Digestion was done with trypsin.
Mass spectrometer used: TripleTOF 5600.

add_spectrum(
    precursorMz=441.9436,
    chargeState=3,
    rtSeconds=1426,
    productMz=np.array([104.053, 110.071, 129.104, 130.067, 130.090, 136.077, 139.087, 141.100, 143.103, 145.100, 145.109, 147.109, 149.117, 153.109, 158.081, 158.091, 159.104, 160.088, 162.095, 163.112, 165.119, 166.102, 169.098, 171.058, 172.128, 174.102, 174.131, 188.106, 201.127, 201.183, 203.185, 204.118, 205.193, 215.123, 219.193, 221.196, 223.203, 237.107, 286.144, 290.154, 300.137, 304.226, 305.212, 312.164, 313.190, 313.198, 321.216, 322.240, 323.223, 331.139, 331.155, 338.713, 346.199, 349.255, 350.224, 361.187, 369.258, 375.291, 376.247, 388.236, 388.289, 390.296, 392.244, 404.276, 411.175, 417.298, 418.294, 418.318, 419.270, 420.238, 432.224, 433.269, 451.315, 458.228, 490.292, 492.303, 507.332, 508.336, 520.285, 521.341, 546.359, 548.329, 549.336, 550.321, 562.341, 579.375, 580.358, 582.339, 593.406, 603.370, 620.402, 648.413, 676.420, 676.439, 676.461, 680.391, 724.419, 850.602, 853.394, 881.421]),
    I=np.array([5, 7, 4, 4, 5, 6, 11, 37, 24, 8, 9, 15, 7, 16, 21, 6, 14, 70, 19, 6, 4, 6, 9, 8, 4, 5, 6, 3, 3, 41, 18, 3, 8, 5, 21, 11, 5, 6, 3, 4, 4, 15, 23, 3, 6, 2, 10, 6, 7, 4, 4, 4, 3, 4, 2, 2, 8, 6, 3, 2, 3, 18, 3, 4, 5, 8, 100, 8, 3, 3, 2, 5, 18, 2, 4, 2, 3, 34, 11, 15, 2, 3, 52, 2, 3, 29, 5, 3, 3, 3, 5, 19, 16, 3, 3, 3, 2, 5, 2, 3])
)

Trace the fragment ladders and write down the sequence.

Taking the precursor at m/z 441.9436 with its charge of 3+, we get a neutral mass of 1322.809 Da.

Beginning at water plus a proton (19.018), read the y ions from the C-terminus:
y1 451.315: +432.297 = K(+304.21)
y2 508.336: +57.021 = G
y3 579.375: +71.039 = A
y4 676.420: +97.045 = P
Interval from the last y ion to the full peptide (MH+): 647.40 = a gap, left open

The b-ion series, read from the N-terminus, with a start of 1.007 (one proton):
b1 418.294: +417.287 = L/I with the terminal +304.21
b2 549.336: +131.042 = M
b3 648.413: +99.077 = V

The peptide in the match is (itraq8)-LMVPAGK(itraq8), at 1322.821 Da by calculation. These steps cannot tell L from I.

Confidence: very high
Identified fragments: {"104.053": "immonium M", "305.212": "cleaved tag", "338.713": "y4(2+)", "390.296": "a1", "418.294": "b1", "451.315": "y1", "508.336": "y2", "521.341": "a2", "549.336": "b2", "562.341": "y3-NH3", "579.375": "y3", "620.402": "a3", "648.413": "b3", "676.420": "y4"}